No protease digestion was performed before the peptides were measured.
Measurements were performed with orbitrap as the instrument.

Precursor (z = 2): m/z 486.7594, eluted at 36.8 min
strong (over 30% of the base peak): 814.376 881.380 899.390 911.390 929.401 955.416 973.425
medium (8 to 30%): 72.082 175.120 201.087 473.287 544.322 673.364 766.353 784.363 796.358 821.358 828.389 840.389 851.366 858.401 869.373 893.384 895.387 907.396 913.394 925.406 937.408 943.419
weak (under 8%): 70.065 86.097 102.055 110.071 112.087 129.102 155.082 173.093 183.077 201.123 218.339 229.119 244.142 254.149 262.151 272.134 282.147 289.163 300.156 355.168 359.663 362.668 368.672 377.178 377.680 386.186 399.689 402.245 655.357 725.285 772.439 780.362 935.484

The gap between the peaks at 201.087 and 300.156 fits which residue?
The peaks are 99.069 apart, matching valine (V) with residue mass 99.068.

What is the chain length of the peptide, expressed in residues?
It has 9 residues.

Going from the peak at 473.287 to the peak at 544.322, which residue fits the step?
The gap amounts to 71.035; the matching residue is alanine (A) at residue mass 71.037.

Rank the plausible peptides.
EAVEAAINR (99%)

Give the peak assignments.
673.364 y6; 544.322 y5; 72.082 Imm-V; 175.120 y1; 473.287 y4; 201.087 b2; 772.439 y7; 173.093 a2; 112.087 Imm-R-NH3; 102.055 a1; 282.147 b3-H2O; 86.097 Imm-L/I; 402.245 y3; 289.163 y2; 183.077 b2-H2O; 272.134 y2-NH3; 300.156 b3; 655.357 y6-H2O

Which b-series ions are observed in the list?
b2 and b3.

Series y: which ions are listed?
y1, y2, y3, y4, y5, y6 and y7.